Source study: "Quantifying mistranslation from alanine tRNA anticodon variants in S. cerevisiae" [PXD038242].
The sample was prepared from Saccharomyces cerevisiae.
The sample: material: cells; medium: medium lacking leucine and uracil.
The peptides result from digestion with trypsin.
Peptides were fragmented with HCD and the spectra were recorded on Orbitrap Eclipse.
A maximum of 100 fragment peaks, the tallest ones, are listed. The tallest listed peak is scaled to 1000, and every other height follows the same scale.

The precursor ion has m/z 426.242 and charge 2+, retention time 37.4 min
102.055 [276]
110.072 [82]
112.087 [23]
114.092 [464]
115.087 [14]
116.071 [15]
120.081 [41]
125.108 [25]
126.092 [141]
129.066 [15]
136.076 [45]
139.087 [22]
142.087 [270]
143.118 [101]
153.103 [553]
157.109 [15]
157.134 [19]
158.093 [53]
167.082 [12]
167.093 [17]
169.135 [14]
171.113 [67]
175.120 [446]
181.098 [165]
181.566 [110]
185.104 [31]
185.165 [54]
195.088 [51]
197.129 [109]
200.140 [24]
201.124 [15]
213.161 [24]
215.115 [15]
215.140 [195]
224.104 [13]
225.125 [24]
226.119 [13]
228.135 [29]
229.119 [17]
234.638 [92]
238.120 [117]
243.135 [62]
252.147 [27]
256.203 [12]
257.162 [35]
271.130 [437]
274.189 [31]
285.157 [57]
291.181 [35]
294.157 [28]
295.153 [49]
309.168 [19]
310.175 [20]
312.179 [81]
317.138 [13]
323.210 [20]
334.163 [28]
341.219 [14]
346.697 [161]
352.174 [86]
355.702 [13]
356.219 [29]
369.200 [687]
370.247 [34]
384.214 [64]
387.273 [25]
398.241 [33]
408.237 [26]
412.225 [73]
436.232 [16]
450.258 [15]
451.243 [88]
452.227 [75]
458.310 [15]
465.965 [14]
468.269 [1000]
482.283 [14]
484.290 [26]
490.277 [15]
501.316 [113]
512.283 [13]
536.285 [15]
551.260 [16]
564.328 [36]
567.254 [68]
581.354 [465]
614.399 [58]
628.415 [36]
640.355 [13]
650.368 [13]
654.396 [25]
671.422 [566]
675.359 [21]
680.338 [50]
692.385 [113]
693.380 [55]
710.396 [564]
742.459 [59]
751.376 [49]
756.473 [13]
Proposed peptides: {"(+42.01)-VEIVGHR": "firm, 99%"}
PTMs: acetylation on the N-terminus
Elemental formula: C37H62N12O11
Calculated mass: 850.4661 Da
Matched intensity: 61%
Protein: Phosphatidylglycerol phospholipase C (PGC1, Q08959)
Residues: 2-8
Taxon: Saccharomyces cerevisiae
Neutral mass: 850.469 Da
Stretches of unproven order: none
Peak labels: y(4) = 468.269, y(3) = 369.200, y(6) = 710.396, y(5) = 581.354, a(1) = 114.092, y(1) = 175.120, b(2) = 271.130, imm(E) = 102.055, b(1) = 142.087, y(6)-H2O++ = 346.697, y(6)-H2O = 692.385, y(4)++ = 234.638, y(4)-NH3 = 451.243, y(3)-NH3 = 352.174, imm(H) = 110.072, y(2) = 312.179, b(3) = 384.214, a(2) = 243.135, internal-IV-CO = 185.165, y(1)-NH3 = 158.093, internal-GH = 195.088, y(2)-NH3 = 295.153, y(5)-NH3 = 564.328, y(5)++ = 291.181, a(3) = 356.219, internal-VGH = 294.157, internal-IV = 213.161, imm(R-NH3) = 112.087, internal-GH-CO = 167.093, y(1)-H2O = 157.109, y(4)-H2O = 450.258, y(6)++ = 355.702